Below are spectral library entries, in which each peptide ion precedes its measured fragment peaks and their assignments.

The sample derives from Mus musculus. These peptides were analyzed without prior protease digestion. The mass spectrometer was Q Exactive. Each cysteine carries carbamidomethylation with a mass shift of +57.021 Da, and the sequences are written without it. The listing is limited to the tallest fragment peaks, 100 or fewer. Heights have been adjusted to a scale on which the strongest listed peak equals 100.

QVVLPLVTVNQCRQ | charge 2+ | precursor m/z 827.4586
101.07 10 a1
102.06 10
110.07 10
115.09 4
120.08 23
129.10 42
130.05 6 y1-NH3
133.04 9 imm(C(cam))
136.06 4
136.08 18
138.06 3
141.10 5
147.08 8 y1
155.08 4
157.13 18
159.09 12
166.06 4
182.13 5
183.11 10
183.15 12
185.13 16
200.14 21 a2
201.12 57
210.12 7 b2-H2O
211.14 8
226.12 10
227.10 4
228.13 29 b2
229.12 15
234.12 14
237.14 13
240.10 3
240.13 3
245.10 6
257.12 5
262.12 10
282.18 3
297.16 3
309.19 17 b3-H2O
310.17 8 b3-NH3
310.21 3
327.20 37 b3
341.22 4
342.13 9
343.16 14
350.22 6
422.28 6 b4-H2O
427.22 4
440.29 6 b4
444.23 3
453.16 4
455.22 5
490.23 3
491.24 4
619.15 3
696.87 3
705.31 10 y5
744.40 3
766.38 4
774.90 3
799.39 3
804.39 4 y6
819.43 4
855.11 4
870.46 3
905.43 19 y7
906.42 8
939.67 6
940.02 12
940.34 6
959.98 3
985.49 3
1004.49 18 y8
1033.49 3
1050.49 4
1110.52 3
1113.53 6
1117.56 7 y9
1133.35 7
1134.37 4
1135.60 3
1136.59 3
1197.59 4 y10-NH3
1214.64 100 y10
1215.63 64
1242.57 3
1313.61 3
1319.68 6
1327.72 33 y11
1329.70 3
1364.74 4
1384.65 4
1392.72 6
1418.73 3
1426.78 13 y12
1428.77 4
1609.78 31
1610.75 4
1635.92 16
2063.99 13
Certainty: firm, 99%

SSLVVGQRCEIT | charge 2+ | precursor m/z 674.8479
101.07 6 imm(Q)
102.05 9 y1-H2O
110.07 14
120.07 5 y1
120.08 7
129.10 38
133.04 4 imm(C(cam))
136.06 46
136.08 9
138.05 4
147.08 3 a2
152.06 20
171.08 4
175.07 8 b2
185.16 7 internal LV-CO
199.14 3 internal VV
201.12 6 internal SL
204.09 3
209.09 3
213.16 6 internal LV
215.14 3 y2-H2O
226.15 3
229.12 2
233.15 5 y2
240.13 5
243.13 5 internal EI
256.13 3
270.14 52 b3-H2O
286.17 2
288.15 47 b3
300.19 3 internal SLV
312.05 4
324.12 5
330.06 13
341.22 2
342.20 3
348.07 2
359.23 12 a4
369.21 5 b4-H2O
387.22 33 b4
442.95 4
444.24 3
451.23 3
457.25 3
471.15 3
486.29 5 b5
494.26 2 b9^2
504.26 4
531.27 2 y9^2
559.27 3
594.78 2
600.20 3
603.26 3
618.31 2
618.94 4
631.26 12
636.95 2
638.31 2
647.28 2
656.36 3
668.04 2
669.00 2
678.32 6 y5
687.31 2
702.34 4
716.35 4
725.00 2
730.33 19
738.83 3
744.34 11
745.55 3
747.36 3
758.34 2
767.35 2
769.36 3
777.37 3
801.39 4
806.37 6 y6
815.41 4
827.45 5
829.39 4
843.41 12
844.12 3
846.38 4 y7-NH3
853.41 3
855.43 2
863.40 97 y7
865.39 4
888.43 3
891.45 3
900.46 5
901.45 3
942.49 4
944.44 3
945.43 4 y8-NH3
962.47 100 y8
1061.54 32 y9
1088.54 10
1116.55 24 b10
1117.54 7
Certainty: firm, 99%

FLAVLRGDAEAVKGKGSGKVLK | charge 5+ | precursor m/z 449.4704
115.09 1
120.08 61 imm(F)
129.10 35 y1-H2O
130.09 5 y1-NH3
136.06 3
136.08 5
143.12 14 internal AV-CO
147.11 6 y1
157.13 4 internal LA-CO
165.05 1
169.13 2
171.11 4 internal AV
173.13 2
183.15 1
185.13 4 internal LA
185.16 2
187.14 5
199.18 5
201.12 3
203.10 5
205.10 2
215.14 3
217.14 2
219.13 4
226.15 1
227.17 2
233.16 27 a2
242.19 1 y2-H2O
260.20 4 y2
261.16 5 b2
359.26 1 y3
361.02 6
363.02 11
433.08 5
442.23 2
443.26 1
461.30 1
467.83 2
475.24 1
492.81 2 y10-NH3^2
518.30 2
531.94 3
533.31 2
561.66 2
566.33 4
584.32 2
599.35 2
661.73 2 y20^3
683.38 5
688.43 4 y7
713.36 2
727.44 1
736.36 2
741.39 1
777.42 2
784.43 2
812.42 9
812.95 2
873.55 10 y9
883.47 4
898.52 3 y18-NH3^2
905.46 3
911.49 2
947.57 3 y19-H2O^2
982.53 2
1001.64 8 y10
1100.72 4 y11
1102.66 5
1121.63 15
1171.76 12 y12
1223.69 5
1238.72 2
1345.78 6
1411.81 2
1624.91 6
1666.94 3
1723.98 6
1766.03 5
1795.04 9 y18-H2O
1813.06 52 y18
1837.04 13
1855.07 6
1894.12 6 y19-H2O
1896.94 5
1912.13 46 y19
1965.15 26 y20-H2O
1983.16 100 y20
2096.24 7 y21
Certainty: firm, 99%